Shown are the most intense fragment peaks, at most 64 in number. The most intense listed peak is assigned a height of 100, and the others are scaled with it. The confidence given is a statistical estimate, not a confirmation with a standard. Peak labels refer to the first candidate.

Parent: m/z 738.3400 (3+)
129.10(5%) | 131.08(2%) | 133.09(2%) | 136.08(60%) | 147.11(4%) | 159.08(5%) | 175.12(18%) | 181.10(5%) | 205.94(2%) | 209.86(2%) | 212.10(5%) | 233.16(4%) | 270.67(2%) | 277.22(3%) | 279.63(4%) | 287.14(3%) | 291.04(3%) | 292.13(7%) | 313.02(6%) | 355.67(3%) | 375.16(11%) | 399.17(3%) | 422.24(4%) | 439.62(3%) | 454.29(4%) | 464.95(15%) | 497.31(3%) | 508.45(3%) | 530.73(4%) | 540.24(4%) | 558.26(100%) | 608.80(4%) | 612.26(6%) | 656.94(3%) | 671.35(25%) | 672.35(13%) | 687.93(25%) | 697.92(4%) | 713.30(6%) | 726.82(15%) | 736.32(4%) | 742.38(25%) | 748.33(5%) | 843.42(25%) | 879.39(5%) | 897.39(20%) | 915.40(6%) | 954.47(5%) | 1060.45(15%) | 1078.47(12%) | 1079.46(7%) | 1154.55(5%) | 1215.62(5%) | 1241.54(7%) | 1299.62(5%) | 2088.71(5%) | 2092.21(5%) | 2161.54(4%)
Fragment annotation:
558.26 → y5
136.08 → imm. Y
843.42 → y8
742.38 → y7
671.35 → y6
897.39 → b8-18
175.12 → y1
1060.45 → b9-18
1078.47 → b9
292.13 → int(YQ)
1241.54 → b10
915.40 → b8
713.30 → b6
612.26 → int(PQQEE)
954.47 → y9-17
879.39 → y15^2
181.10 → b2-18
279.63 → y5^2
Match: TPQQEETTYYQTALPGNDR via the M+1 peak - 85%; or TPQQEETTYYQ[Deamidated]TALPGNDR - 5%
Chemical formula: C94H142N26O36
Calculated mass: 2211.0080 Da
Intensity explained: 62%
Bond coverage: 10 of 18
Protein: Ubiquitin carboxyl-terminal hydrolase 25 (USP25, Q9UHP3)
Measured neutral mass: 2211.998 Da (M+1 peak)
Order not shown by the fragments: T1-Q4, P15-D18

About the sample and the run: The sample was taken from Homo sapiens. Digestion was done with trypsin. How were the ions fragmented? By HCD.